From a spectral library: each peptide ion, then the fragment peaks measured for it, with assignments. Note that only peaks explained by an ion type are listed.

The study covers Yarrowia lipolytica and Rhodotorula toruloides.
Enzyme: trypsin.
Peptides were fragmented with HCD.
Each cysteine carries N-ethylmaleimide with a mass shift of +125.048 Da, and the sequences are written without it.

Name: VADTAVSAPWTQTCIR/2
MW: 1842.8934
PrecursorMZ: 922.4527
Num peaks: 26
143.118 4 a(2)
173.090 2 int(TA)
175.118 3 y(1)
258.140 2 a(3)
270.108 4 int(ADT-H2O)
272.161 4 int(TAV)
286.138 5 b(3)
288.118 3 int(ADT)
359.155 7 int(ADTA)
369.178 3 b(4)-H2O
387.187 5 b(4)
430.231 5 a(5)
440.212 6 b(5)-H2O
458.224 18 b(5)
539.280 3 b(6)-H2O
557.297 7 b(6)
565.279 3 y(8)^2
626.314 3 b(7)-H2O
697.350 4 b(8)-H2O
846.411 5 y(6)
1129.543 100 y(8)
1200.577 27 y(9)
1269.604 4 y(10)-H2O
1287.612 70 y(10)
1386.678 27 y(11)
1457.732 7 y(12)
Match probability: 0.99

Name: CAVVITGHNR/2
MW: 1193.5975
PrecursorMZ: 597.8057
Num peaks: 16
110.070 41 imm. H
175.119 13 y(1)
215.138 11 int(IT)
272.106 15 a(2)
289.162 12 y(2)
300.100 46 b(2)
371.174 27 a(3)
398.726 12 y(7)^2
399.169 81 b(3)
470.245 11 a(4)
483.241 35 y(4)
498.237 37 b(4)
584.289 100 y(5)
697.373 99 y(6)
796.442 72 y(7)
895.504 19 y(8)
Match probability: 0.99

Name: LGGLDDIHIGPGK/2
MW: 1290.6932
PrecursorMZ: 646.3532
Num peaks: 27
143.118 13 a(2)
171.113 20 b(2)
228.134 39 b(3)
301.187 23 y(3)
313.223 34 a(4)
341.219 8 b(4)
358.208 79 y(4)
456.247 9 b(5)
471.293 33 y(5)
476.249 14 y(9)^2
532.789 20 y(10)^2
561.302 57 y(11)^2
571.274 12 b(6)
589.812 100 y(12)^2
608.351 43 y(6)
637.347 26 p-H2O^2
721.435 32 y(7)
793.418 8 a(8)
821.413 40 b(8)
836.461 39 y(8)
933.473 9 y(9)-H2O
934.497 41 b(9)
951.486 95 y(9)
991.521 21 b(10)
1064.563 10 y(10)
1121.596 20 y(11)
1178.614 37 y(12)
Match probability: 0.99

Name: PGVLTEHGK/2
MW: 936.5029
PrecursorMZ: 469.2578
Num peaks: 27
110.070 13 imm. H
127.086 11 a(2)
129.101 11 y(1)-H2O
147.111 7 y(1)
155.080 80 b(2)
187.143 13 int(LT-CO)
195.087 5 int(HG)
204.133 17 y(2)
215.138 5 int(LT)
226.154 8 a(3)
254.149 45 b(3)
323.181 6 y(3)-H2O
339.237 7 a(4)
341.192 38 y(3)
367.232 8 b(4)
367.695 5 b(7)^2
368.155 5 int(TEH)
452.224 5 y(4)-H2O
460.252 15 p-H2O^2
481.240 6 int(LTEH)
571.282 44 y(5)
666.355 11 y(6)-H2O
684.367 68 y(6)
734.383 5 b(7)
783.434 31 y(7)
822.446 12 y(8)-H2O
840.455 100 y(8)
Match probability: 0.99